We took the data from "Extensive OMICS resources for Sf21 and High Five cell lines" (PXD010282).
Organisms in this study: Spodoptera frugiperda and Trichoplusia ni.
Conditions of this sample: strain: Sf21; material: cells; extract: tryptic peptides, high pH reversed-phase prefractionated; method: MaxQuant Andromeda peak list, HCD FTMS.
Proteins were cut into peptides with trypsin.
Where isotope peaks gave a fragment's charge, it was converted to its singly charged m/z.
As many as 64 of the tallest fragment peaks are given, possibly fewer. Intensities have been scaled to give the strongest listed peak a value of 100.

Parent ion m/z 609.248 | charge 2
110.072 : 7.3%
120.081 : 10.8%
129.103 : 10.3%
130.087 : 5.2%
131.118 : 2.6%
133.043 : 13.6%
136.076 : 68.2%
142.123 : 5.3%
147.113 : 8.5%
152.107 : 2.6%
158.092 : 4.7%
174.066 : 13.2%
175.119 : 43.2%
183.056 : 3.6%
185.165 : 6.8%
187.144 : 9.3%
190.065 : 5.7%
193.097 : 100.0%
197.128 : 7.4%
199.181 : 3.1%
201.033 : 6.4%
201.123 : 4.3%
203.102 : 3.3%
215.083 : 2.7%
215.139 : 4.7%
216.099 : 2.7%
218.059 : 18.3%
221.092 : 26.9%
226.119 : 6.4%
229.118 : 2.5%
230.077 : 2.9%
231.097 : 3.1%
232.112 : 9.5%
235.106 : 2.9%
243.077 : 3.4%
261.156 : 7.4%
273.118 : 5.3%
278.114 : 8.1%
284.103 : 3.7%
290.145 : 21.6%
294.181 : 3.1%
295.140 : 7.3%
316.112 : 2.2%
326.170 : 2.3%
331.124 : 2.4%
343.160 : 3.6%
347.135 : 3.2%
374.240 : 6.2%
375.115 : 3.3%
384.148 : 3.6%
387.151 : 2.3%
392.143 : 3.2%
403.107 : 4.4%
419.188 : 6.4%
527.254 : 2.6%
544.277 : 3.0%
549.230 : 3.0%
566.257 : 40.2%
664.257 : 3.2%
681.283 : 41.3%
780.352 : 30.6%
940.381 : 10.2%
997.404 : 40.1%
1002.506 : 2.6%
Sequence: GYGC(+57.02)VDFEDR
P(correct): 0.99
Modified residues: carbamidomethylation on C4; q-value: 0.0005; Observed mass: 1216.481 Da
Assignments: 120.08 imm F, 133.04 imm C(cam), 136.08 imm Y, 158.09 y1-NH3, 175.12 y1, 190.07 int GC(+57.02)-CO, 193.10 a2, 218.06 int GC(+57.02), 221.09 b2, 273.12 y2-NH3, 278.11 b3, 290.15 y2, 392.14 int DFE, 419.19 y3, 549.23 y4-NH3, 566.26 y4, 664.26 y5-NH3, 681.28 y5, 780.35 y6, 940.38 y7, 997.40 y8